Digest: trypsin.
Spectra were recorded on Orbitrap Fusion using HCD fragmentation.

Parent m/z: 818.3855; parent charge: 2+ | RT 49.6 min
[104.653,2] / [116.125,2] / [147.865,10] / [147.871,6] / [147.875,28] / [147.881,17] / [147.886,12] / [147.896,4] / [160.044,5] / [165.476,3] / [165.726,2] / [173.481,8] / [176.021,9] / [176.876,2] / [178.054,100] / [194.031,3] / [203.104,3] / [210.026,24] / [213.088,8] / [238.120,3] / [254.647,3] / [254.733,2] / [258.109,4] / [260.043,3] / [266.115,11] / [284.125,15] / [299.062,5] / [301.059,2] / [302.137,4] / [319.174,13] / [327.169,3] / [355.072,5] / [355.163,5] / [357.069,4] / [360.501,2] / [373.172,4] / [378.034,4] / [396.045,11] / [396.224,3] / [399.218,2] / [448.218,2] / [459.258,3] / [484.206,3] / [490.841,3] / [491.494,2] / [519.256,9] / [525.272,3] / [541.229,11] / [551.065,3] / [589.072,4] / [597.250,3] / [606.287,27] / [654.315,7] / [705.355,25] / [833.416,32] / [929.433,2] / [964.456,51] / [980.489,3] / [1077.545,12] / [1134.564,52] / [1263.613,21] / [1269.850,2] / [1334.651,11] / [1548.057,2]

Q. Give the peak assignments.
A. y11 = 1134.564, y9 = 964.456, y8 = 833.416, y6 = 606.287, y7 = 705.355, y12 = 1263.613, b3-H2O = 284.125, y3 = 319.174, y10 = 1077.545, b6-H2O = 541.229, y13 = 1334.651, y5 = 519.256, b2-H2O = 213.088, b7-H2O = 654.315, b4-H2O = 355.163, b4 = 373.172, b3 = 302.137, int(AEG) = 258.109, a2 = 203.104, b5-H2O = 484.206, y4 = 448.218

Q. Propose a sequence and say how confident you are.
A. ETAAEGLMQVSAEGSR
Estimated confidence: very high
Lower-ranked matches: none in contention

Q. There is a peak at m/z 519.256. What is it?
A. That's y5 at m/z 519.256, in other words the last 5 residues (AEGSR), charge 1+.

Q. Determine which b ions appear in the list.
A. b3 and b4.

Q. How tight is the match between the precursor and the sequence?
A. The error is -0.3 ppm, given a calculated m/z of 818.3858.

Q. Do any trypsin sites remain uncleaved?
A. No site was missed.